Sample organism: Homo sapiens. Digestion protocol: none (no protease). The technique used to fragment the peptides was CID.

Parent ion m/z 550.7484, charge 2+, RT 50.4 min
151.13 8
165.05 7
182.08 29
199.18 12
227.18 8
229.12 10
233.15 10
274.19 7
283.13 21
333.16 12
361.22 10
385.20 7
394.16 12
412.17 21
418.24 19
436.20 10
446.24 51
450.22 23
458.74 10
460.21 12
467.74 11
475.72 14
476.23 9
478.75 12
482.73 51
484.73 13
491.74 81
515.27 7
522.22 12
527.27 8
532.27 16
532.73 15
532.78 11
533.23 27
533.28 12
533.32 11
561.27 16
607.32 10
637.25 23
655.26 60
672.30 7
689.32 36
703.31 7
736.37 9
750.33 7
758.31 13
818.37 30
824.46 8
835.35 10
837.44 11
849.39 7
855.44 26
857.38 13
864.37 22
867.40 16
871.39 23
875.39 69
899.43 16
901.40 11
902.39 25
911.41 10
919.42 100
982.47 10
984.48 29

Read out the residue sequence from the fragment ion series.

Precursor (2+) at m/z 550.7484: neutral mass 1099.482 Da.

With water plus a proton (19.018) as the starting point, the y ladder from the C-terminus reads:
y1 182.08: +163.06 = Y
y2 283.13: +101.05 = T
y3 412.17: +129.04 = E
y5 655.26: +243.09 = perhaps D + Q, or E + N, or G + W (order unknown)
Subtract the last y ion from the whole peptide (MH+): 445.23 = residues not identified by this step

b ladder as read from the N-terminus, with a proton (1.007) as the base:
b? 333.16: +332.15 = residues not identified by this step
b? 446.24: +113.08 = L/I
b? 561.27: +115.03 = D
b? 689.32: +128.05 = Q
b? 818.37: +129.05 = E
b? 919.42: +101.05 = T
Mass difference, last b ion to MH+ minus H2O: 163.06 = Y

The steps fix [332.15]LDQETY, where a mass stands for residues that they leave open. I and L are not distinguished.

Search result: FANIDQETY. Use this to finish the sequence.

- FAN: calculated 332.148, observed 332.15
Whole peptide: calculated 1099.482 Da, measured 1099.482.

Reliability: near certain
Ion assignments:
182.08,y1
229.12,ID internal
283.13,y2
333.16,b3
394.16,y3-H2O
412.17,y3
418.24,a4
446.24,b4
522.22,y4-H2O
561.27,b5
637.25,y5-H2O
655.26,y5
672.30,b6-NH3
689.32,b6
750.33,y6-H2O
818.37,b7
864.37,y7-H2O
901.40,b8-H2O
902.39,b8-NH3
919.42,b8
Looks chimeric with: SLYEM(+15.99)VSRV (2+, m/z 550.28): y2 274.19, y3 361.22, y5 607.32, y6 736.37, y7 899.43, b8 982.47